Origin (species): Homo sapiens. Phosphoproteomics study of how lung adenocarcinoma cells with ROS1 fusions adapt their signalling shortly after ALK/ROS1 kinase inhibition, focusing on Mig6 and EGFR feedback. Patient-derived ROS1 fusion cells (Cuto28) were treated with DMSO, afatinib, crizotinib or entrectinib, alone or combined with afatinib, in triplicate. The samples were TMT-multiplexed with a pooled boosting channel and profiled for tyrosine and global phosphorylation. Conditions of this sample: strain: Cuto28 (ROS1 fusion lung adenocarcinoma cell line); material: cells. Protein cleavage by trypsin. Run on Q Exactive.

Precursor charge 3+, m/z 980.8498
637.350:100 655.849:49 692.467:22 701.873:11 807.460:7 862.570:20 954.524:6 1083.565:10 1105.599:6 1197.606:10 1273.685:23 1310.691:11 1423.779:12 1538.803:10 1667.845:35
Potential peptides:
  (tmtpro)-SLSQSFENLLDEPAY(ph)GLIQK(tmtpro) - confident
Modifications: a TMTpro tag on the N-terminus, phosphorylation on Y15 and a TMTpro tag on K20; Chemical formula: C117[13C]14H209N26[15N]4O43P; Matched intensity: 85%; Backbone bonds with an ion: 11 of 19; Neutral mass: 2939.528 Da; Stretches of unproven order: S1-S5, P13-A14, G16-L17, I18-K20
Identified fragments: 637.350 y8++, 1667.845 b12, 1273.685 y8, 692.467 y3, 862.570 y5, 1423.779 b10, 1310.691 b9, 701.873 y9++, 1083.565 b7, 1538.803 b11, 1197.606 b8, 807.460 b5, 954.524 b6, 1105.599 y6